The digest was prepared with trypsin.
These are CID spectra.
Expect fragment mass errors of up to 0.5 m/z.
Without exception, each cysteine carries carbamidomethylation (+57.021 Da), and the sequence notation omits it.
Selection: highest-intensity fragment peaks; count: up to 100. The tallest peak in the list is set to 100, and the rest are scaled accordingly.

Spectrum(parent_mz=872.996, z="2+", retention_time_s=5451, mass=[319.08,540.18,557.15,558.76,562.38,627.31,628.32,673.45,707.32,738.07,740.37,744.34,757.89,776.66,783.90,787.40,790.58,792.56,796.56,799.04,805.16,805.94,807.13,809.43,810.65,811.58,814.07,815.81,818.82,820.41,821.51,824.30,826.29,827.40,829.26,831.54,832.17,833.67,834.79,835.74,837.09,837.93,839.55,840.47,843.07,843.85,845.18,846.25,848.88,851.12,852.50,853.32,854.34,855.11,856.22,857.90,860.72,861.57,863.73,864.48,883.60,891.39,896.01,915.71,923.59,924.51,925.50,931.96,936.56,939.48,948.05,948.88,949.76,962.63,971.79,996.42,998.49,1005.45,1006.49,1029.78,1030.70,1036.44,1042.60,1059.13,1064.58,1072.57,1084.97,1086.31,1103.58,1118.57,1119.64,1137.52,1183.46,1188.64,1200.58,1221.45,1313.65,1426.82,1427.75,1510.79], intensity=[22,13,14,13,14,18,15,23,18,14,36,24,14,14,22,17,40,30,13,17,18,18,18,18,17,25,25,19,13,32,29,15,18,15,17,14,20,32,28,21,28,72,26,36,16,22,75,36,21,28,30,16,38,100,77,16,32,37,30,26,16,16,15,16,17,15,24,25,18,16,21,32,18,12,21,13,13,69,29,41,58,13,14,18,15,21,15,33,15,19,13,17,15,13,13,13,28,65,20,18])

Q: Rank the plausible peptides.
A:
- AAEIEILNAFQLLTAK (prob. 99%)

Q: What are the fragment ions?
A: y3 (319.08), y6 (673.45), y7 (820.41), y8 (891.39), y9 (1005.45), y10 (1118.57), y15++ (837.93), b6 (627.31), b7 (740.37), b8 (854.34), b9 (925.50), b10 (1072.57), b11 (1200.58), b12 (1313.65), b13 (1426.82), b14-NH3 (1510.79), prec-H2O++ (863.73), y9 13C (1006.49), y10 13C (1119.64), b13 13C (1427.75)

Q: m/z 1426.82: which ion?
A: m/z 1426.82 is due to b13, that is, the first 13 residues (AAEIEILNAFQLL), charge 1+.

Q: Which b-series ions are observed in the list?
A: b6, b7, b8, b9, b10, b11, b12 and b13.

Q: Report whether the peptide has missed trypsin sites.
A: Count: 0.